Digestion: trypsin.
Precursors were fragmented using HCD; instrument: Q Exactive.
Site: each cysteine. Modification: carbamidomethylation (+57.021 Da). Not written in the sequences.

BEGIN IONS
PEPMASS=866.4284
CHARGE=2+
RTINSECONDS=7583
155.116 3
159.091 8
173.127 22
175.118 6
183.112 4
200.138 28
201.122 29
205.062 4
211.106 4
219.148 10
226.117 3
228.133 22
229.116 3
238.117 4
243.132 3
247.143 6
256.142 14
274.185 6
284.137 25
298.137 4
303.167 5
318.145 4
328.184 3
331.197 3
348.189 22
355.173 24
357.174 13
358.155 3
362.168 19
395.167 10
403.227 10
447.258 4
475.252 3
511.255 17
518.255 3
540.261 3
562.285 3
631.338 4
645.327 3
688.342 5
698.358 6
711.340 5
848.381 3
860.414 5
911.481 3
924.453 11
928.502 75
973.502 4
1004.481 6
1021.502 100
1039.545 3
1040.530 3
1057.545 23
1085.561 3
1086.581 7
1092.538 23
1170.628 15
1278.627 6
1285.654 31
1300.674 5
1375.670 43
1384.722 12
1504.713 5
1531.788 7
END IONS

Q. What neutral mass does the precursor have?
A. The neutral mass is 1730.842 Da, from (m/z − 1.00728) × 2.

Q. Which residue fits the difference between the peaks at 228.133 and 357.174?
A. Gap 129.041: glutamate (E), residue mass 129.043.

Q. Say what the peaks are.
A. 175.118 is y1, 698.358 is y5, 924.453 is y7, 1021.502 is y8, 511.255 is y8++, 1092.538 is y9, 1278.627 is y10, 1375.670 is y11, 688.342 is y11++, 1504.713 is y12, 228.133 is b2, 357.174 is b3, 711.340 is b6, 1004.481 is y8-NH3, 211.106 is b2-NH3, 200.138 is a2, 355.173 is internal-PWA, 159.091 is Imm-W

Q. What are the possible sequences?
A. NIEPWAPPEFQFTR, 0.99

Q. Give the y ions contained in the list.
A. y1, y5, y7, y8, y9, y10, y11 and y12.